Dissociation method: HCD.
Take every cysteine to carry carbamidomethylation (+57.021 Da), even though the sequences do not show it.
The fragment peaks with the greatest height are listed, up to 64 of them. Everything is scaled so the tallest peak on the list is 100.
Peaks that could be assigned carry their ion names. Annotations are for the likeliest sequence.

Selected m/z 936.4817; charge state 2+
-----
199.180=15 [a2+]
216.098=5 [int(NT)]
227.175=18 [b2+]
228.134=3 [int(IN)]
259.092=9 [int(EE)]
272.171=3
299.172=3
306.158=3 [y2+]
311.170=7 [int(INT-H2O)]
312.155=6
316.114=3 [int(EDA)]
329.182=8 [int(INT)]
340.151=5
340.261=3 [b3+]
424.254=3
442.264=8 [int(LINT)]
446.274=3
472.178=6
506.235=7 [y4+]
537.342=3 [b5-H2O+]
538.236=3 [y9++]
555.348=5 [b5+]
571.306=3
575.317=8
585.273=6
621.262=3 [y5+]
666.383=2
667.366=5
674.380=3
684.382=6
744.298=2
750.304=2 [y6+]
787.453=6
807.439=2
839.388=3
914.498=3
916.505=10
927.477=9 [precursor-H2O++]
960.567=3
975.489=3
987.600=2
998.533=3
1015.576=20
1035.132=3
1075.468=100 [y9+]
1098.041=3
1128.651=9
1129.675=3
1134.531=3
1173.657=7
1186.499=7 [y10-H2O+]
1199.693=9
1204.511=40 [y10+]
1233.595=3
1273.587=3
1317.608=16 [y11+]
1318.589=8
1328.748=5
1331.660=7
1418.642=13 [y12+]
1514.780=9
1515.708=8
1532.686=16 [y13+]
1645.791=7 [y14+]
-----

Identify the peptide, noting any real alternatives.
- ILINTLEPVEEDAEMR 0.99

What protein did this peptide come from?
Non-structural maintenance of chromosomes element 3 homolog (NSMCE3, Q96MG7), residues 153 to 168.

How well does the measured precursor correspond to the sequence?
The expected m/z is 936.4746, making the error +7.6 ppm.

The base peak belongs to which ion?
The ion y9+ gives the peak at m/z 1075.468; it corresponds to the last 9 residues (PVEEDAEMR), charge 1+.

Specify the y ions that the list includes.
y2, y4, y5, y6, y9, y10, y11, y12, y13 and y14.